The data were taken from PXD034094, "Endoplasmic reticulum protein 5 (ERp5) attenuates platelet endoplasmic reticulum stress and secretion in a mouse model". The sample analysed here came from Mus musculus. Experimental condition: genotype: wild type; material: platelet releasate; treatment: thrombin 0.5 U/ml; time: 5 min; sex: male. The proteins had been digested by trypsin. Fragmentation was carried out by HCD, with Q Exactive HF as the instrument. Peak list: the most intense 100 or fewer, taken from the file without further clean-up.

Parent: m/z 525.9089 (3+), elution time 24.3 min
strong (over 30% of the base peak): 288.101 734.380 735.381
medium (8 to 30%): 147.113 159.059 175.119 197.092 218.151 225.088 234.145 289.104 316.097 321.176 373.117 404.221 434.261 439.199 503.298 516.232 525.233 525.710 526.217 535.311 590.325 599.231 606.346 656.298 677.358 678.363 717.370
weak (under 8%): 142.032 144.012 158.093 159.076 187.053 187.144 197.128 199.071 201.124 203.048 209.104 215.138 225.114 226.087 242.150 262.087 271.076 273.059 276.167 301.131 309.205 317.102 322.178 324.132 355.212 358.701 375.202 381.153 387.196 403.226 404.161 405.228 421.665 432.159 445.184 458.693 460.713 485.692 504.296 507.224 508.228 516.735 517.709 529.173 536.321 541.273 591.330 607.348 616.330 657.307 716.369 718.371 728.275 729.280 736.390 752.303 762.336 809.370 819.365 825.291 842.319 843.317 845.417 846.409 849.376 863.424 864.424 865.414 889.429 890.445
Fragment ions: 147.113 [y1 +K] | 234.145 [y2 +S] | 321.176 [y3 +S] | 434.261 [y4 +I] | 535.311 [y5 +T] | 606.346 [y6 +A] | 439.199 [b3 +KYM[+15.9949]] | 599.231 [b4 +C[+57.0215]] | 728.275 [b5 +E] | 842.319 [b6 +N] | 421.665 [b6(2+)] | 485.692 [b7(2+) +Q] | 358.701 [y7-H2O(2+)] | 375.202 [b3-CH4SO] | 825.291 [b6-NH3] | 322.178 [y3 iso1] | 607.348 [y6 iso1] | 729.280 [b5 iso1] | 843.317 [b6 iso1]
Assignment: KYM[+15.9949]C[+57.0215]ENQATISSK
Estimated probability: 99%
Modified residues: oxidation on M3 and carbamidomethylation on C4
Elemental formula: C64H106N18O24S2
Mass error: -1.3 ppm
Explained intensity: 19%
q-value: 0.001
Protein: Albumin (Alb, P07724)
Position in protein: 286-298
Measured neutral mass: 1574.705 Da